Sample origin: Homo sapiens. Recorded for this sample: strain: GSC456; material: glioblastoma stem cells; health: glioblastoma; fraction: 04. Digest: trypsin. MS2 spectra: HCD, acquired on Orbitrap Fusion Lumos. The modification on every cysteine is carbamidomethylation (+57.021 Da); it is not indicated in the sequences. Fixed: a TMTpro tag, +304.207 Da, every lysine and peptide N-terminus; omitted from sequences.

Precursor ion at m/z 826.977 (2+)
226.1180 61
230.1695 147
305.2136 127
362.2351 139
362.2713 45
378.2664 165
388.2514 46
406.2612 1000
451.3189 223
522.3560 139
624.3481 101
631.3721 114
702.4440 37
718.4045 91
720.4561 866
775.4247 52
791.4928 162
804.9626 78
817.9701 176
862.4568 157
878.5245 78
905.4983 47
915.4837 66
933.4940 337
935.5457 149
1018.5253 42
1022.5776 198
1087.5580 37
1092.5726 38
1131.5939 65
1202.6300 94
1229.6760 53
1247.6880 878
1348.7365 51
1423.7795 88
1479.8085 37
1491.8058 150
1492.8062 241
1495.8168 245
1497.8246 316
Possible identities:
1. TPQSGSAPTAK (99%)
Modifications: only the fixed ones
Molecular formula: C59[13C]14H123N15[15N]4O23
Monoisotopic mass: 1651.9390 Da
Explained intensity: 76%
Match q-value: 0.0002
Taxon: Homo sapiens
Neutral mass: 1651.939 Da
Residues the ladder does not order: P2-Q3, P8-T9
Matched peaks: 226.12 (int(PQ)); 305.21 (cleaved tag); 378.27 (a1); 406.26 (b1); 451.32 (y1); 522.36 (y2); 624.35 (y10^2); 631.37 (b3); 702.44 (y4-H2O); 718.40 (b4); 720.46 (y4); 775.42 (b5); 791.49 (y5); 817.97 (precursor-H2O^2); 862.46 (b6); 878.52 (y6); 905.50 (a7); 915.48 (b7-H2O); 933.49 (b7); 935.55 (y7); 1022.58 (y8); 1131.59 (b9); 1202.63 (b10); 1229.68 (y10-H2O); 1247.69 (y10)